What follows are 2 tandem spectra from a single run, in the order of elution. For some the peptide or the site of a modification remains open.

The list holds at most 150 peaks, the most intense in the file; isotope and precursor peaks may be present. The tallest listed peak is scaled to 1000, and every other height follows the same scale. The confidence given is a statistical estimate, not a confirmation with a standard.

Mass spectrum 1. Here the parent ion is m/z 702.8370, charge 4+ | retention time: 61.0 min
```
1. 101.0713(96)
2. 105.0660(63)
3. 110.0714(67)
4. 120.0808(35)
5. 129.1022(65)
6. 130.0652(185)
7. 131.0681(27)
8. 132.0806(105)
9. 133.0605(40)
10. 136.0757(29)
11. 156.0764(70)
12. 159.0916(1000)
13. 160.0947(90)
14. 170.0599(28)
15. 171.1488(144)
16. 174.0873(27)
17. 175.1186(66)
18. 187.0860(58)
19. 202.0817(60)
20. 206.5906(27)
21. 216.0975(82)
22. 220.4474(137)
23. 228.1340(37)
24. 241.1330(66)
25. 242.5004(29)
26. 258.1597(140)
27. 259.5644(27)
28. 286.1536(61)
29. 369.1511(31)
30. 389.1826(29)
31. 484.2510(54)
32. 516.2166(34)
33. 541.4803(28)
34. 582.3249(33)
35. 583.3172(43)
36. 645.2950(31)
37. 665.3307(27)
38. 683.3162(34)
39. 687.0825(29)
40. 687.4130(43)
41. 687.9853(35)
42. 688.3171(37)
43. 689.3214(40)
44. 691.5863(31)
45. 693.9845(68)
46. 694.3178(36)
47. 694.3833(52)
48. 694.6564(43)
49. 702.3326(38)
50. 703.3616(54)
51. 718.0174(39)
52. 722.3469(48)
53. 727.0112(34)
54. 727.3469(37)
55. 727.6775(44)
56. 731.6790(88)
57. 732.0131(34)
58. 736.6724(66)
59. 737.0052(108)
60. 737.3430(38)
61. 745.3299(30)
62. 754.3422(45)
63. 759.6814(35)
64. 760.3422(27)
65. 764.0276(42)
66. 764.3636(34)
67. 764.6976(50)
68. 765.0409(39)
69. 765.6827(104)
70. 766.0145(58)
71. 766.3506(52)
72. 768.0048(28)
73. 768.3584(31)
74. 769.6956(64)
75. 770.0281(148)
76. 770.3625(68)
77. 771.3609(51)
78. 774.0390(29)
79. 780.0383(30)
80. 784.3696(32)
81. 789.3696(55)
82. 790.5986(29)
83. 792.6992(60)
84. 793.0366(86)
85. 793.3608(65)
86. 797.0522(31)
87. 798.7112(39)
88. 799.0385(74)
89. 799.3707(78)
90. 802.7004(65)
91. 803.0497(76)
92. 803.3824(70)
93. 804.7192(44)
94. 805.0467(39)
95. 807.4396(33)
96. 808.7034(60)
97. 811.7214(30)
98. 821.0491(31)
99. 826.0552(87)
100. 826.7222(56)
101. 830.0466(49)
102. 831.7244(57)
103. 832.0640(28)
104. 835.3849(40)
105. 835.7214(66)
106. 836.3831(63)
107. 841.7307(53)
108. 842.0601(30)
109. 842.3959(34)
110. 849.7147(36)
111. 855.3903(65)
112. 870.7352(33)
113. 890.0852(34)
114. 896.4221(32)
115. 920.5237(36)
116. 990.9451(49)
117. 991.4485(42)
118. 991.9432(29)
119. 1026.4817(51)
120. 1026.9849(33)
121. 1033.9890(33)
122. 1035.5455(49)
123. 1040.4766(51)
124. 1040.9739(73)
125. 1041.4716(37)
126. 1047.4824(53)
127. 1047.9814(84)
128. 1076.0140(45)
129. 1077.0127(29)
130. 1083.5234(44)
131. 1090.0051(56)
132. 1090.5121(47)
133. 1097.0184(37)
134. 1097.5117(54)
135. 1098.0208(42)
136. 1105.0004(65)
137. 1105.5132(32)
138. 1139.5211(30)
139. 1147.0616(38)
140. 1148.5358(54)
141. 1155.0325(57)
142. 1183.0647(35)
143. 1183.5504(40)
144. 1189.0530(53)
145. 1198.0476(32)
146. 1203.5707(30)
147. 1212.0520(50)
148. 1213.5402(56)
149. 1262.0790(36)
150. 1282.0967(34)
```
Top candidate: no confident match

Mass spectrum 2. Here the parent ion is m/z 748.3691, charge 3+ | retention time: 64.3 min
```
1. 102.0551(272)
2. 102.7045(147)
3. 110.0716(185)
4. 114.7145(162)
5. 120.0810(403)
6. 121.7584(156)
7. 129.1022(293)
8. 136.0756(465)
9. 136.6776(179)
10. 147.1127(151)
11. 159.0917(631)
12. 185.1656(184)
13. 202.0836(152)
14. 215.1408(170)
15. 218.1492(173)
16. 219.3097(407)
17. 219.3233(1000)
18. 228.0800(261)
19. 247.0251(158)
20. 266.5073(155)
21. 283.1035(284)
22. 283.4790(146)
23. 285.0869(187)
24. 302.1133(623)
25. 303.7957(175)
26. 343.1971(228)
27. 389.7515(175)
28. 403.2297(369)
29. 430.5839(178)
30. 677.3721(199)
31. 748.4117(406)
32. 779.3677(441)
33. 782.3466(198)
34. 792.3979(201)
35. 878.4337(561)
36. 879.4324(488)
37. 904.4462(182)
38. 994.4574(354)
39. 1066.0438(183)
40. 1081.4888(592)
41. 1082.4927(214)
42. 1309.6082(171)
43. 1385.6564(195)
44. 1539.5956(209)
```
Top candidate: no reliable match

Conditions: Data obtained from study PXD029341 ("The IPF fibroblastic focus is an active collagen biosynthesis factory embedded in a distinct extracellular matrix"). The origin of the sample is Homo sapiens. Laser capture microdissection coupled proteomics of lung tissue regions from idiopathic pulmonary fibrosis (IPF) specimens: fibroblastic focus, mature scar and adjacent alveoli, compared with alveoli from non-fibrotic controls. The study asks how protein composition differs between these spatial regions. Conditions of this sample: material: lung tissue, laser capture microdissected; clinical group: idiopathic pulmonary fibrosis. Protease for the digest: trypsin. Setup: Q Exactive HF, HCD.